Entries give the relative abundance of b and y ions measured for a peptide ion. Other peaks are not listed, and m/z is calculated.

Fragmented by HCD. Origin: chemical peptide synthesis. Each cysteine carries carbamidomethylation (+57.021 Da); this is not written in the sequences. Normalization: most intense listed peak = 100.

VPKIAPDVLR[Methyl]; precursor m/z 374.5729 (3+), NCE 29
	189.1346|25 y1
	197.1284|3 b2
	201.1472|2 y3 2+
	302.2187|41 y2
	307.1870|24 y5 2+
	325.2234|4 b3
	361.2158|2 b7 2+
	401.2871|54 y3
	438.3075|4 b4
	463.2951|17 y8 2+
	509.3446|13 b5
	511.8215|19 y9 2+
	516.3140|44 y4
	613.3668|77 y5
	684.4039|76 y6
	721.4243|6 b7
	797.4880|100 y7
	925.5829|9 y8

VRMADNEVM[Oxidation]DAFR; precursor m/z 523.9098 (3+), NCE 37
	175.1190|27 y1
	256.1768|11 b2
	287.1443|4 b5 2+
	322.1874|13 y2
	328.1471|2 y5 2+
	344.1658|2 b6 2+
	377.6812|2 y6 2+
	387.2173|6 b3
	393.2245|67 y3
	408.6871|6 b7 2+
	458.2544|12 b4
	508.2514|59 y4
	573.2814|64 b5
	655.2868|69 y5
	687.3243|71 b6
	754.3552|12 y6
	816.3669|100 b7
	915.4353|6 b8

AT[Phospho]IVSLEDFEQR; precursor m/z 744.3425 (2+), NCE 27
	175.1190|3 y1
	253.0584|4 b2
	303.1775|7 y2
	366.1425|3 b3
	432.2201|5 y3
	465.2109|7 b4
	561.7749|2 y9 2+
	579.2885|12 y4
	694.3155|19 y5
	823.3581|50 y6
	936.4421|27 y7
	1023.4742|100 y8
	1122.5426|40 y9
	1235.6266|4 y10

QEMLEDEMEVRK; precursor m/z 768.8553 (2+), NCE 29
	147.1128|5 y1
	258.1085|59 b2
	303.2139|19 y2
	389.1489|44 b3
	402.2823|30 y3
	518.2424|6 y8 2+
	531.3250|18 y4
	574.7844|18 y9 2+
	640.3047|30 y10 2+
	662.3654|31 y5
	695.8025|26 b11 2+
	791.4080|47 y6
	906.4349|77 y7
	1035.4775|100 y8
	1148.5616|67 y9
	1279.6021|60 y10

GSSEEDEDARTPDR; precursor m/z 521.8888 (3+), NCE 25
	145.0608|13 b2
	175.1190|4 y1
	358.1959|33 y6 2+
	361.1354|2 b4
	387.1987|2 y3
	415.7094|4 y7 2+
	480.2307|11 y8 2+
	537.7441|36 y9 2+
	602.2654|100 y10 2+
	666.7867|50 y11 2+
	710.3028|97 y12 2+

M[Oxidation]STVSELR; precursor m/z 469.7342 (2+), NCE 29
	175.1190|13 y1
	235.0747|27 b2
	288.2030|35 y2
	302.1767|5 y5 2+
	336.1224|5 b3
	417.2456|12 y3
	504.2776|100 y4
	603.3461|58 y5
	704.3937|65 y6
	791.4258|36 y7

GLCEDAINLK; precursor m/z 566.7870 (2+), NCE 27
	147.1128|5 y1
	171.1128|15 b2
	260.1969|5 y2
	331.1435|16 b3
	374.2398|14 y3
	460.1860|2 b4
	481.7342|100 y8 2+
	487.3239|9 y4
	538.2762|4 y9 2+
	558.3610|11 y5
	646.2501|2 b6
	673.3879|34 y6
	759.3342|1 b7
	802.4305|46 y7
	962.4612|58 y8